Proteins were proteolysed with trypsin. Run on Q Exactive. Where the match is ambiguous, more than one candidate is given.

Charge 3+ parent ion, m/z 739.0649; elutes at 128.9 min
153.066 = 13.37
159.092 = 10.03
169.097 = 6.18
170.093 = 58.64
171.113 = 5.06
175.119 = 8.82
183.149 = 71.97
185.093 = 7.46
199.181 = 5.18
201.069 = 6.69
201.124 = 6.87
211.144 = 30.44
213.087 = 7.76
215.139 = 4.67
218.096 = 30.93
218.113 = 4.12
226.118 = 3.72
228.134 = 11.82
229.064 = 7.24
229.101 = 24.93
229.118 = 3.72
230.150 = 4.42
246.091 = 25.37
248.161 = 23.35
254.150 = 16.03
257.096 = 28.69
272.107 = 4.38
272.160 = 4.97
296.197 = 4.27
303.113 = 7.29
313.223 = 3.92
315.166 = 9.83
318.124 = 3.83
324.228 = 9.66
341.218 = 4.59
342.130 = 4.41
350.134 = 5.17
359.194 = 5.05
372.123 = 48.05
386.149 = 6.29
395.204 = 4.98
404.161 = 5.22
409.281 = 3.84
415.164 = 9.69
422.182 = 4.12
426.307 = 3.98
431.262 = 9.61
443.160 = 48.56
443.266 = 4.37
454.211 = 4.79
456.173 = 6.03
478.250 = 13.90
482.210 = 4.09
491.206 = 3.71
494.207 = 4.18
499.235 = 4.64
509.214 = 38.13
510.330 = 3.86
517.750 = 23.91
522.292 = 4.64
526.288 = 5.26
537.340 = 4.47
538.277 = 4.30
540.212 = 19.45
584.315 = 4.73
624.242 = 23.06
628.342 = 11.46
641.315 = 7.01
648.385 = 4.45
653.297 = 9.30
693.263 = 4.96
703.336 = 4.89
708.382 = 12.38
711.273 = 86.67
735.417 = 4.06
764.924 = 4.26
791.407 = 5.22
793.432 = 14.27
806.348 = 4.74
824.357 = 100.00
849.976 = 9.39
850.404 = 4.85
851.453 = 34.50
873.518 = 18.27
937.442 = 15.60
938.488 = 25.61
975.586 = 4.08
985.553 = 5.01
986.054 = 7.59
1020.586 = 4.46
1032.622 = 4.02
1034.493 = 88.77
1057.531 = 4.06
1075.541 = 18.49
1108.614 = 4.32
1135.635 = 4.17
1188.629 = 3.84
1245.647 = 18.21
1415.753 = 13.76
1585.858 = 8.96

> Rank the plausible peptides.
NMGTLLGLGLGLHSPLYTETK
Posterior probability: 0.99

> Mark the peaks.
218.096 -> a2; 228.134 -> int. GLG; 229.064 -> b2-NH3; 230.150 -> y2-H2O; 246.091 -> b2; 248.161 -> y2; 254.150 -> int. GTL-H2O; 272.160 -> int. GTL; 303.113 -> b3; 341.218 -> int. LGLG; 359.194 -> y3-H2O; 386.149 -> b4-H2O; 395.204 -> int. GLHS; 404.161 -> b4; 478.250 -> y4; 499.235 -> b5-H2O; 538.277 -> y9++; 641.315 -> y5; 708.382 -> y13++; 764.924 -> y14++; 793.432 -> y15++; 849.976 -> y16++; 851.453 -> y7; 938.488 -> y8; 985.553 -> y19++; 986.054 -> y19++ isotope; 1057.531 -> y9-H2O; 1075.541 -> y9; 1188.629 -> y10; 1245.647 -> y11; 1415.753 -> y13; 1585.858 -> y15

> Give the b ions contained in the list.
b2, b3 and b4.

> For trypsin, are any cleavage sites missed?
It has none.